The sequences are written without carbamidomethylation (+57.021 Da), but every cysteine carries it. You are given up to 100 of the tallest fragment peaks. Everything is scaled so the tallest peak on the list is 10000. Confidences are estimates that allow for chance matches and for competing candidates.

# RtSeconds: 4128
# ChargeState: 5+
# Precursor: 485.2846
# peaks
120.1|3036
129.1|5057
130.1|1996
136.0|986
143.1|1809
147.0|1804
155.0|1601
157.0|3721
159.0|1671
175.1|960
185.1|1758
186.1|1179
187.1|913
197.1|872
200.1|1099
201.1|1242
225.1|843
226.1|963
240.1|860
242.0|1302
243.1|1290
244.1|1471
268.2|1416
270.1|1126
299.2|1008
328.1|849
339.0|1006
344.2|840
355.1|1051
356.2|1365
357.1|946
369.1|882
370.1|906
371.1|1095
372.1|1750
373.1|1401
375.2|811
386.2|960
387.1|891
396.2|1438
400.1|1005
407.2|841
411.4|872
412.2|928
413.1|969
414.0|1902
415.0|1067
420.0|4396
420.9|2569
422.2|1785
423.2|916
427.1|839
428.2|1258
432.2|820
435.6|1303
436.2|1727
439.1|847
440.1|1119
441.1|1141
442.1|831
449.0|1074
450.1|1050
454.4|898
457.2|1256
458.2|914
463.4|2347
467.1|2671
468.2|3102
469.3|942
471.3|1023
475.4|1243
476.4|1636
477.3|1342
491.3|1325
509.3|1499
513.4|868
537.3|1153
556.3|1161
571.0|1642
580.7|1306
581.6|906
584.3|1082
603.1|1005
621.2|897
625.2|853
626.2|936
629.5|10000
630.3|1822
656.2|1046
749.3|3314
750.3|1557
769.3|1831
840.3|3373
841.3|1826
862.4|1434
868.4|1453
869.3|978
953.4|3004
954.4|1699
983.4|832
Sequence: AIGKPCGVGLVIPGLKLPDDFKK (confidence 99%)
Mass error: +2.0 ppm
Backbone bonds with an ion: 11 of 22
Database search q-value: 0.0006
Protein match: Calponin-homology (CH) domain-containing protein (A0A913WYH0)
Species: Exaiptasia diaphana
Observed mass: 2421.387 Da
Residues whose order the peaks leave open: A1-G3, C6-G9, V11-I12, P13-K16, P18-D19, F21-K22
Peak labels: y1 = 147.0, y3 = 422.2, y4 = 537.3, y6 = 749.3, y7 = 862.4, y11^3 = 420.0, b3 = 242.0, b4 = 370.1, b5 = 467.1, b9 = 840.3, b10 = 953.4, y1-18 = 129.1, a2 = 157.0, y11^2 or b19^3 = 629.5, immonium F = 120.1, y6 M+1 = 750.3, b9 M+1 = 841.3, b10 M+1 = 954.4

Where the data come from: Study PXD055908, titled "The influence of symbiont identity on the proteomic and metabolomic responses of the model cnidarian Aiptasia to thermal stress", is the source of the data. Sampled organism(s): Exaiptasia diaphana. Sample conditions: material: host tissue fraction (symbionts removed). Digestion: trypsin. Instrument: Orbitrap Fusion Lumos; fragmentation: HCD. Fragments were measured at unit resolution, so match them within 0.5 m/z.